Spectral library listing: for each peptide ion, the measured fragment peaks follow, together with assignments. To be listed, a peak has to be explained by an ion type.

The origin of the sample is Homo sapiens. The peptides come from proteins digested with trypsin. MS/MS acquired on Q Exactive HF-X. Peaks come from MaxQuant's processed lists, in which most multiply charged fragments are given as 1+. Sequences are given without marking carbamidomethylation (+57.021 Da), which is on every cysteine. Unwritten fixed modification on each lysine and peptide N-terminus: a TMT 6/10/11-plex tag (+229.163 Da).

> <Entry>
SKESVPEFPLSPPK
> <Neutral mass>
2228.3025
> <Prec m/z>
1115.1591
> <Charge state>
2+
(183.150, 196) [int(PL-CO)];
(185.093, 200) [int(SP)];
(211.145, 258) [int(PL)];
(227.103, 394) [int(PE)];
(230.171, 4521) [whole tag];
(280.166, 306) [int(PLS-H2O)];
(298.177, 434) [int(PLS)];
(317.204, 264) [b1];
(374.172, 460) [int(PEF)];
(376.277, 5766) [y1];
(473.330, 2834) [y2];
(552.372, 501) [y3-H2O];
(570.383, 9999) [y3];
(639.404, 196) [y4-H2O];
(646.467, 224) [a2];
(657.415, 2346) [y4];
(674.462, 556) [b2];
(775.511, 405) [a3];
(803.506, 1269) [b3];
(862.542, 576) [a4];
(867.553, 1510) [y6];
(872.527, 539) [b4-H2O];
(890.538, 2666) [b4];
(961.611, 2900) [a5];
(971.596, 442) [b5-H2O];
(989.606, 4755) [b5];
(1014.622, 347) [y7];
(1187.707, 609) [a7];
(1215.702, 2917) [b7];
(1240.717, 1019) [y9];
(1334.776, 1277) [a8];
(1362.771, 3559) [b8];
(1459.823, 658) [b9];
(1544.912, 364) [a10];
(1572.908, 971) [b10];
(1631.945, 507) [a11];
(1641.930, 1053) [b11-H2O];
(1659.940, 1019) [b11];
(2229.319, 2968) [parent]
Confidence: 0.99